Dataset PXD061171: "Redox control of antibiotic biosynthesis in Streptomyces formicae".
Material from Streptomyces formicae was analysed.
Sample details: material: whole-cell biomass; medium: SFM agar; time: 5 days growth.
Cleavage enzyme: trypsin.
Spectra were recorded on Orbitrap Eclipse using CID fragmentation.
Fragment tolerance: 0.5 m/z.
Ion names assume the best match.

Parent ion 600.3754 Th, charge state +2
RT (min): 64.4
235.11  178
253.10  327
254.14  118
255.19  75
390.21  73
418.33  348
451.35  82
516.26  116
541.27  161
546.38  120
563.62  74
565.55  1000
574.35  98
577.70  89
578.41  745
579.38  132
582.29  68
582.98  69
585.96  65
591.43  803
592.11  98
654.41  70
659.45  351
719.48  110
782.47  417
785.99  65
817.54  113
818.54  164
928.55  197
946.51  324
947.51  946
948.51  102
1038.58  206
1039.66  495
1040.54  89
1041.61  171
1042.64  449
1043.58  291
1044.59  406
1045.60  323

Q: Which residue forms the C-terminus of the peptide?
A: Arginine, written R.

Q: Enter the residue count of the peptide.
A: 9 residues in total.

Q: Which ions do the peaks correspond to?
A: 541.27 y5; 654.41 y6; 782.47 y8; 418.33 b1; 546.38 b3; 659.45 b4; 928.55 b7; 390.21 a1; 591.43 p-H2O++

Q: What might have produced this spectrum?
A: {"[+304.2071]-LGALPATPR": 0.99}

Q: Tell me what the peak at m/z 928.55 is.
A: m/z 928.55 is labelled b7, which refers to the first 7 residues (LGALPAT), charge 1+.